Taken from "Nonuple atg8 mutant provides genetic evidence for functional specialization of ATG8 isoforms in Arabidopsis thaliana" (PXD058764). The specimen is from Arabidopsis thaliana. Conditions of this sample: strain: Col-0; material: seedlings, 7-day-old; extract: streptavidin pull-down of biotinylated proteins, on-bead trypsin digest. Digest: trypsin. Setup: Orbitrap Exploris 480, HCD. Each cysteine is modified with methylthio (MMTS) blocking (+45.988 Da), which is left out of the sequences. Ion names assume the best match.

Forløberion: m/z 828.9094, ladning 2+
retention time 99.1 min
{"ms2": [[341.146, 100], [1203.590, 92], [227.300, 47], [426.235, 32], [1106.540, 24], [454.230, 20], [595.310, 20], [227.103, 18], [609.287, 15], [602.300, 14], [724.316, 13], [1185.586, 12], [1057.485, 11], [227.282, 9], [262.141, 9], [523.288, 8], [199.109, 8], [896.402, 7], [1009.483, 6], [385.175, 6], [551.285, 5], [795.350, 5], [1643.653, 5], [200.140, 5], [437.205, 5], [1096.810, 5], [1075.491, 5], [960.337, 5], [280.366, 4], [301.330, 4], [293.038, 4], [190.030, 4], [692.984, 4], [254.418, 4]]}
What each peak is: 262.141 -> y2, 609.287 -> y5, 724.316 -> y6, 795.350 -> y7, 896.402 -> y8, 1009.483 -> y9, 1106.540 -> y10, 1203.590 -> y11, 602.300 -> y11++, 227.103 -> b2, 341.146 -> b3, 454.230 -> b4, 551.285 -> b5, 1185.586 -> y11-H2O, 437.205 -> b4-NH3, 199.109 -> a2, 426.235 -> a4, 523.288 -> a5, 595.310 -> internal PPLTAD
Possible identities:
- PENLPPLTADFAEDK | very high
Monoisotopic mass: 1655.8043 Da
Mass error: -0.0 ppm
Share of listed intensity explained: 77%
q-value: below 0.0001
Protein match: Albumin (ALB, P02769)
Residues: 322-336
Taxon: Bos taurus
Peptide ends: one end was not made by the enzyme
Order not fixed by the main ion series: P1-E2, F11-E13, D14-K15